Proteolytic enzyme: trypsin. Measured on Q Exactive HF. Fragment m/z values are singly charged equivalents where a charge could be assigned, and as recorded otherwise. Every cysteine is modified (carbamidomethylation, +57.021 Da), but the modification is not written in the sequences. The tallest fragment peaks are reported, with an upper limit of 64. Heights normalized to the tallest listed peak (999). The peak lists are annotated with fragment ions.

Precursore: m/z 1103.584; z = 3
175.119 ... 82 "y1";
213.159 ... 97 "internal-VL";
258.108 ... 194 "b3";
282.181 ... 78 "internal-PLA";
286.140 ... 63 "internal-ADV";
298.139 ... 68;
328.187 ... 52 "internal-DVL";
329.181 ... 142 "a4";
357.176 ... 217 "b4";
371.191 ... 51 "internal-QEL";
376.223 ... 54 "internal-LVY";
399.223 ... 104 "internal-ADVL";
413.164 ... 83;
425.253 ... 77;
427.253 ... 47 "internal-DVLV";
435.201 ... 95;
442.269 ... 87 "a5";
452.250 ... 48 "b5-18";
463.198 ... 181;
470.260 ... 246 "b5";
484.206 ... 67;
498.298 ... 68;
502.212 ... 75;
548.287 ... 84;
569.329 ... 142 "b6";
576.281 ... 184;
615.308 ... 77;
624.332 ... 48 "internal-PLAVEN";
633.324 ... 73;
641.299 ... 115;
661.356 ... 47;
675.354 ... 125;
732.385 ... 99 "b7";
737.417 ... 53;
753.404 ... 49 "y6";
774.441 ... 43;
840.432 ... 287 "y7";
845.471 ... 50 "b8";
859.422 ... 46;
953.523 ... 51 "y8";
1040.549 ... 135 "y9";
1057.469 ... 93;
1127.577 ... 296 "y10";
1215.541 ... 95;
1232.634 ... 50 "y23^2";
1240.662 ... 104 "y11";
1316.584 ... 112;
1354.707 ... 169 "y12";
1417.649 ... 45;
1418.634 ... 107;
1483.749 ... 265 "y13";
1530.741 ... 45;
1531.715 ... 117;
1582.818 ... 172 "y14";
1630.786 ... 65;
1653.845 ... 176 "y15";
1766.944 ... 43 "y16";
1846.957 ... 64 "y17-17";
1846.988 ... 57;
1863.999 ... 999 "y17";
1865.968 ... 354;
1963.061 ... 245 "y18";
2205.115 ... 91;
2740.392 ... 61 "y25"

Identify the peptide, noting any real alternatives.
AADVLVYLADDTVVPLAVENLSSISAQELHR
Confidence: 0.99
Other possibilities: none found

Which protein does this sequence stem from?
FERM domain-containing protein 8 (LOC100768591, A0A9J7JLL3), residues 29 to 59 (shared; other genes: 2).